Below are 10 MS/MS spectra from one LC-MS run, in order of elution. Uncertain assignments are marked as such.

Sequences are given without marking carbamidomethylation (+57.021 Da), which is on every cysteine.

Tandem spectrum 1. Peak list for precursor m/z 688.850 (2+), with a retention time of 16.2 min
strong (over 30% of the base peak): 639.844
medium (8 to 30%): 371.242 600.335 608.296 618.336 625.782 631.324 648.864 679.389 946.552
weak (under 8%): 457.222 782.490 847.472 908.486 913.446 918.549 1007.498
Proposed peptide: LTRPAAS(ph)PAVGEK, probability 0.90
What each peak is:
ion	m/z
b7-H3PO4	679.39
y6	600.34
b3	371.24
b10-H3PO4	946.55
b9-H3PO4	847.47
y10-H3PO4	908.49

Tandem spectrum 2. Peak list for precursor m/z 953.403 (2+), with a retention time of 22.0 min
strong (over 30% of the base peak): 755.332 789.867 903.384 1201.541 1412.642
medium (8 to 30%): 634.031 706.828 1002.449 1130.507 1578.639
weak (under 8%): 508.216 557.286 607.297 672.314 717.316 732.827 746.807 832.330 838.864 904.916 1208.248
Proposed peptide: ASAPS(ph)PNAQVACDHCLK, probability 0.98
What each peak is:
ion	m/z
y7	903.38
y14-H3PO4 2+	789.87
y12	1412.64
y10	1201.54
y8	1002.45
y12 2+	706.83
y9	1130.51
y4	557.29
y5	672.31

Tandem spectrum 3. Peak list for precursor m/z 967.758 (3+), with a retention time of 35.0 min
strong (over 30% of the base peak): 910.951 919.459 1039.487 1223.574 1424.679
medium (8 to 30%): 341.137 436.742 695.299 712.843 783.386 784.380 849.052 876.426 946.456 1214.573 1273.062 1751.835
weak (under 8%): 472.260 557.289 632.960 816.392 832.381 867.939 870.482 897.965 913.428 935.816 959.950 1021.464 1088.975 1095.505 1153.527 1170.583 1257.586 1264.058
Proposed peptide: no confident match

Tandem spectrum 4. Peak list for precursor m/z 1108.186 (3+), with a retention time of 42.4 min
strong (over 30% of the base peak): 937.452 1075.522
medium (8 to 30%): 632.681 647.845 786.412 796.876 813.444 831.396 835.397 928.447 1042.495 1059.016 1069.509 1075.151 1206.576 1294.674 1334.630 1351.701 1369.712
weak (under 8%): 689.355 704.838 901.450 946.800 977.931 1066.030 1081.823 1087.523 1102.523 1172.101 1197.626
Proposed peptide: KKGDGVLDS(ph)PDSGLPPSPSPSHWGLAAGGGGGER, probability 0.30 or KKGDGVLDSPDSGLPPS(ph)PSPSHWGLAAGGGGGER, probability 0.20
Same sequence; the site is what is uncertain.
What each peak is under the best match:
ion	m/z
y20 2+	937.45
parent-H3PO4 3+	1075.52
y20-H2O 2+	928.45
y13-H2O	1206.58
b14-H3PO4	1351.70
y18-H2O 2+	831.40
y17 2+	796.88
y12-H2O	1069.51
b8	813.44
y11	901.45
y23 2+	1066.03
y12	1087.52
y15 2+	704.84
parent-NH3 3+	1102.52

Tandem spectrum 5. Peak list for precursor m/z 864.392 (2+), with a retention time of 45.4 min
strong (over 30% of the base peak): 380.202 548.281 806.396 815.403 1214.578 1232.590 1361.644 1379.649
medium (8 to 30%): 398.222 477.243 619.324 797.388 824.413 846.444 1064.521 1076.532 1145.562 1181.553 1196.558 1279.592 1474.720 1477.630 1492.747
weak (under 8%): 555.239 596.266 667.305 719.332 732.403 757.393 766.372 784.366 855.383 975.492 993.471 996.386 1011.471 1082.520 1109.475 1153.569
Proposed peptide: HLFSS(ph)TENLAAGSWK, probability 0.85 or HLFS(ph)STENLAAGSWK, probability 0.05
Same sequence; the site is what is uncertain.
What each peak is under the best match:
ion	m/z
y13-H3PO4	1379.65
y12-H3PO4	1232.59
b3-H2O	380.20
y5	548.28
parent-H3PO4 2+	815.40
y13	1477.63
y10	1076.53
y6	619.32
y11-H3PO4	1145.56
y14-H3PO4	1492.75
y4	477.24
b3	398.22
y8	846.44
b8	996.39
b11-H3PO4	1153.57
b9 2+	555.24
b9-H3PO4	1011.47
b10-H3PO4	1082.52
y7	732.40
b9	1109.48
y9	975.49
parent-H2O 2+	855.38
b7-H3PO4	784.37

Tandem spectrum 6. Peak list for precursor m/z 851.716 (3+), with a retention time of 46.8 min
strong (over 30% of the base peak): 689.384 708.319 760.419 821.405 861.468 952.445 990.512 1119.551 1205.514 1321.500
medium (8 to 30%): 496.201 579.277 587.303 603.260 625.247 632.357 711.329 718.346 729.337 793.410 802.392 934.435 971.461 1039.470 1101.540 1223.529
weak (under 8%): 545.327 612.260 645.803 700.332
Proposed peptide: SFSKEELMSS(ph)DLEETAGSTSIPK, probability 0.65 or SFSKEELMS(ph)SDLEETAGSTSIPK, probability 0.30
Same sequence; the site is what is uncertain.
What each peak is under the best match:
ion	m/z
y7	689.38
b8	952.45
y9	861.47
y10	990.51
b7	821.41
y8	760.42
y11	1119.55
b6	708.32
b11	1321.50
b8-H2O	934.44
b9	1039.47
b5	579.28
y6	632.36
b11-H3PO4	1223.53
y11-H2O	1101.54
a7	793.41
y5	545.33
b11-H3PO4 2+	612.26

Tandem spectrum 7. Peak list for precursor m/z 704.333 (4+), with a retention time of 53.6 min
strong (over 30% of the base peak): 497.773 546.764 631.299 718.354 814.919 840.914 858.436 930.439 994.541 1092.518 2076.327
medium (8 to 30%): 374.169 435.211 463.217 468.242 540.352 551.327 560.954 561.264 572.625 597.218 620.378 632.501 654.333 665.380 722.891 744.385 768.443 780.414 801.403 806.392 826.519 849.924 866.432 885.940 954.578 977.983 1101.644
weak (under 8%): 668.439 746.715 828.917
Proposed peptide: SPMFPALGEASS(ph)DDDLFQSAKPKPAK, probability 0.90 or SPMFPALGEAS(ph)SDDDLFQSAKPKPAK, probability 0.10
Same sequence; the site is what is uncertain.
What each peak is under the best match:
ion	m/z
y20 2+	1092.52
y16-H3PO4 2+	858.44
b6	631.30
b9	930.44
y15-H3PO4 2+	814.92
y5	540.35
y13 2+	722.89
y10 2+	551.33
b8	801.40
y8	826.52
y9	954.58
y12 2+	665.38
y10	1101.64
b7	744.39
y14 2+	780.41
y6	668.44

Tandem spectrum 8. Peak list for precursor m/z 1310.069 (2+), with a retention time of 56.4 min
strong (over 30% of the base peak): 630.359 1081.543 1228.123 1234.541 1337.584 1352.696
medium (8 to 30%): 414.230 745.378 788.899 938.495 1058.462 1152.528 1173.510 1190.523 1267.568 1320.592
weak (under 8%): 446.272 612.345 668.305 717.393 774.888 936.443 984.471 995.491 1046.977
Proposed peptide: no peptide assigned

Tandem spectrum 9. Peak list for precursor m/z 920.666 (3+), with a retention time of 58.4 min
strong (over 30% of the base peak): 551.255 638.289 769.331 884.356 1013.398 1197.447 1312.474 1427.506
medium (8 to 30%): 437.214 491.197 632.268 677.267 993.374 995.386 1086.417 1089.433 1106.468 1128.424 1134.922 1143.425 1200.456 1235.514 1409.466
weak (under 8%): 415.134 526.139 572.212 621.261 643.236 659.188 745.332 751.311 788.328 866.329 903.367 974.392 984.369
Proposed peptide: not identified

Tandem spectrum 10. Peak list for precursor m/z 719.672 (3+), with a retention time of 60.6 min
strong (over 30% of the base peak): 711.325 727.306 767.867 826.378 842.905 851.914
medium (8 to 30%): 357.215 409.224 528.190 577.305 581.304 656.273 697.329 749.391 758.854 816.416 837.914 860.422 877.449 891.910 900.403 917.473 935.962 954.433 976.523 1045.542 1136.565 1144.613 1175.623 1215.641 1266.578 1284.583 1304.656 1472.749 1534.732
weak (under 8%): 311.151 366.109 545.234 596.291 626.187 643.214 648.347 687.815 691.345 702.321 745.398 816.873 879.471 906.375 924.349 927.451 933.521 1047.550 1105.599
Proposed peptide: unidentified

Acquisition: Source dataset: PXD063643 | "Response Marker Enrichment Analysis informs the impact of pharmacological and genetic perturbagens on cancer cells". Species: Homo sapiens. This study builds and validates an enrichment method, Response Marker Enrichment Analysis, for inferring the effects of drugs on cancer cells from proteomics data. In this phosphoproteomics set, three acute myeloid leukaemia cell lines (P31/FUJ, MV4-11, HL-60) were treated with cytarabine for 2, 6 or 24 hours or left as controls, in triplicate, to build compound activity marker signatures. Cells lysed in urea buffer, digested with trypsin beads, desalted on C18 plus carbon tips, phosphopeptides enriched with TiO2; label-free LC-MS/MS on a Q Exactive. The sample: strain: MV4-11; material: acute myeloid leukaemia cell line cells; health: acute myeloid leukaemia; treatment: cytarabine; dose: 2 µM; time: 2 h; extract: phosphopeptide enrichment (TiO2). Proteolysis: trypsin. The peptides were measured on Q Exactive.